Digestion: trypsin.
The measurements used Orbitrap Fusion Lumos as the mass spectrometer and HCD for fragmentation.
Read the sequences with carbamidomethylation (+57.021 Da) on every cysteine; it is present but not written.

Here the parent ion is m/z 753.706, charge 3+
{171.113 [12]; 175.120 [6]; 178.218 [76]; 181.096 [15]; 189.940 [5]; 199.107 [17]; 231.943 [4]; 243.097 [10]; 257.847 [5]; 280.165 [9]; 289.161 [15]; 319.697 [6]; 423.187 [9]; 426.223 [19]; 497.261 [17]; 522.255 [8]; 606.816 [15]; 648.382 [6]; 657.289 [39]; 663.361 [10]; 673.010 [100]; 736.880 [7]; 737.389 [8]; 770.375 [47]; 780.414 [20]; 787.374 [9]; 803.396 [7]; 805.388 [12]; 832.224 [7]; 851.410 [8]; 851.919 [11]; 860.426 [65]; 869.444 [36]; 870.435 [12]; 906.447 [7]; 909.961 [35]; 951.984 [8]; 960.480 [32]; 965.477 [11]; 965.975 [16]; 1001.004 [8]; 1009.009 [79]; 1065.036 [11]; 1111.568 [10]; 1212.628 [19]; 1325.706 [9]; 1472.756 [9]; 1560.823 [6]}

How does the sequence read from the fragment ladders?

Since the precursor at m/z 753.706 has charge 3+, its neutral mass is 2258.096 Da.

Reading the y ions from the C-terminus, with water plus a proton (19.018) as the start:
y1 175.120: +156.102 = R
y 289.161: +114.041 = maybe N, or G + G
y 426.223: +137.062 = H
y 497.261: +71.038 = A
y 657.289: +160.028 = C(+57.02)
y 770.375: +113.086 = L/I
y 869.444: +99.069 = V
y 1111.568: +242.124 = maybe E + L/I, or K + N; order not shown
y 1212.628: +101.060 = T
y 1325.706: +113.078 = L/I
y 1472.756: +147.050 = F
The whole peptide (MH+) lies 786.35 above the last y ion, matching residues not identified by this step

Partial sequence: {786.35}FLT{242.124}VLCAH{114.041}R. Leu and Ile weigh the same, so both are written L.

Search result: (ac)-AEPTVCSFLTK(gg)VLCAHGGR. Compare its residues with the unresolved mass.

786.35 Da is (ac)-AEPTVC(cam)S, whose residues add up to 786.322.
242.124 Da is K(gg), whose residues add up to 242.138.
114.041 Da is GG, whose residues add up to 114.043.
Its calculated mass is 2258.094 Da, and the precursor gives 2258.096.

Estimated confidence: 0.99
Peaks accounted for: {"171.113": "internal PT-CO", "175.120": "y1", "181.096": "internal PT-H2O", "199.107": "internal PT", "243.097": "b2", "289.161": "y3", "423.187": "b4-H2O", "426.223": "y4", "497.261": "y5", "522.255": "b5-H2O", "606.816": "y10^2", "657.289": "y6", "663.361": "y11^2", "673.010": "y17^3", "736.880": "y12^2", "770.375": "y7", "780.414": "y13^2", "851.410": "y14-H2O^2", "851.919": "y14-NH3^2", "860.426": "y14^2", "869.444": "y8", "909.961": "y15^2", "951.984": "y16-NH3^2", "960.480": "y16^2", "1009.009": "y17^2", "1065.036": "y18-NH3^2", "1111.568": "y9", "1212.628": "y10", "1325.706": "y11", "1472.756": "y12"}